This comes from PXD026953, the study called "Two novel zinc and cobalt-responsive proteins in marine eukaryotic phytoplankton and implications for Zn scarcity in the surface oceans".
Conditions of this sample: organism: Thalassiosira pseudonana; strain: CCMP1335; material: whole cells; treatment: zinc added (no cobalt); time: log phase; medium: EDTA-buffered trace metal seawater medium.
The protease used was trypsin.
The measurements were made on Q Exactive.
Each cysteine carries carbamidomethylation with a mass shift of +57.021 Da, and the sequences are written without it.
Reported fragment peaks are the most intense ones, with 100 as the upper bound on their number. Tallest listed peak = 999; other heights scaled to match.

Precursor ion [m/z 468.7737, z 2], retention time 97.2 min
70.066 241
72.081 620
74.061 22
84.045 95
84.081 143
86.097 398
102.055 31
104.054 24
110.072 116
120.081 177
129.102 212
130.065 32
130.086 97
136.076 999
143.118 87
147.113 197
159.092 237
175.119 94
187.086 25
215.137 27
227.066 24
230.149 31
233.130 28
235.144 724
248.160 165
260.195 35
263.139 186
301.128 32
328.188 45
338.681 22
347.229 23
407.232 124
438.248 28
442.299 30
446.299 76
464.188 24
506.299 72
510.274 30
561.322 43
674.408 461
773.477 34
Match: YVLDVVTK
Conf.: 0.99
Formula: C44H73N9O13
Calculated mass: 935.5328 Da
Explained intensity: 74%
Backbone bonds with an ion: 7 of 7
Protein match: Uncharacterized protein (THAPSDRAFT_22483, B8C0M3)
Residues the ladder does not order: none
What each peak is:
- imm V, 72.081
- imm T, 74.061
- imm K-NH3, 84.081
- imm L/I, 86.097
- y1-H2O, 129.102
- y1-NH3, 130.086
- imm Y, 136.076
- y1, 147.113
- y4-NH3++, 215.137
- y2-H2O, 230.149
- a2, 235.144
- y2, 248.160
- b2, 263.139
- int VLD, 328.188
- y3, 347.229
- y4, 446.299
- y5, 561.322
- y6, 674.408
- y7, 773.477